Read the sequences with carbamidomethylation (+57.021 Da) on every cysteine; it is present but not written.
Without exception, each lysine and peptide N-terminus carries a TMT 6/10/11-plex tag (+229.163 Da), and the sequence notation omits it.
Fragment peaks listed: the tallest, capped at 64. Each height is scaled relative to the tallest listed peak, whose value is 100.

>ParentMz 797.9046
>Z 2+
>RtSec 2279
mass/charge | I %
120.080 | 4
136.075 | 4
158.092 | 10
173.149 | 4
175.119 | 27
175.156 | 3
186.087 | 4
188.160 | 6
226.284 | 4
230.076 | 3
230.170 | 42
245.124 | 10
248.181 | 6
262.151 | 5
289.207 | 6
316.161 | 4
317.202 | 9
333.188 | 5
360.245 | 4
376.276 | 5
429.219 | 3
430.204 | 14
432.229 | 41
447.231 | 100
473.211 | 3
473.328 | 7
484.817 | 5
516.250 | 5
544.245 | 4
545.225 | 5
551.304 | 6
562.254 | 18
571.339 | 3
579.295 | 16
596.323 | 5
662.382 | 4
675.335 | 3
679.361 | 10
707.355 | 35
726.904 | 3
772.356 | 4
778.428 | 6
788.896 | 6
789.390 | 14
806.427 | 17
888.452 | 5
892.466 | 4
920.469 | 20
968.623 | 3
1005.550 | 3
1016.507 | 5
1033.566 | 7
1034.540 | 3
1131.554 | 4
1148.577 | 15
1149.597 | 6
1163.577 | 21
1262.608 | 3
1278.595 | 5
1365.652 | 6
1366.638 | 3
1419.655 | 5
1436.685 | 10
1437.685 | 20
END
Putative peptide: SDFQVNLN[+0.9840]NASR (0.99)
Chemical formula: C64[13C]4H108N19[15N]O24
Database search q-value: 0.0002
Neutral mass: 1593.795 Da
Stretches of unproven order: none
Assigned peaks: 120.080 [imm(F)], 158.092 [y1-NH3], 175.119 [y1], 186.087 [internal-NA], 230.076 [internal-N[+0.9840]N], 230.170 [cleaved tag], 245.124 [y2-NH3], 262.151 [y2], 289.207 [a1], 316.161 [y3-NH3], 317.202 [b1], 333.188 [y3], 429.219 [y4-H2O], 430.204 [y4-NH3], 432.229 [b2], 447.231 [y4], 544.245 [y5-H2O], 545.225 [y5-NH3], 551.304 [a3], 562.254 [y5], 579.295 [b3], 675.335 [y6], 679.361 [a4], 707.355 [b4], 772.356 [y7-NH3], 778.428 [a5], 788.896 [precursor-H2O²⁺], 789.390 [y7], 806.427 [b5], 888.452 [y8], 892.466 [a6], 920.469 [b6], 1005.550 [a7], 1016.507 [y9], 1033.566 [b7], 1131.554 [b8-NH3], 1148.577 [b8], 1163.577 [y10], 1262.608 [b9], 1278.595 [y11]

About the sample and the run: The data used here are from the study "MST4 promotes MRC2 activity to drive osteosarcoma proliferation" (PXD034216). The sample comes from Homo sapiens. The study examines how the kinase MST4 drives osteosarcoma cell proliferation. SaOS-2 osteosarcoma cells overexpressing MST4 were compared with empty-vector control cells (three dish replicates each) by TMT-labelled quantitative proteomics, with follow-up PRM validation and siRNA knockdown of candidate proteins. Cell pellets lysed in SDT buffer, FASP trypsin digestion, TMT 6-plex labelling, high-pH reverse-phase fractionation, nanoLC C18 separation, Orbitrap data-dependent top10 HCD acquisition in positive mode. Protease for the digest: trypsin. Acquired on Orbitrap Fusion with HCD.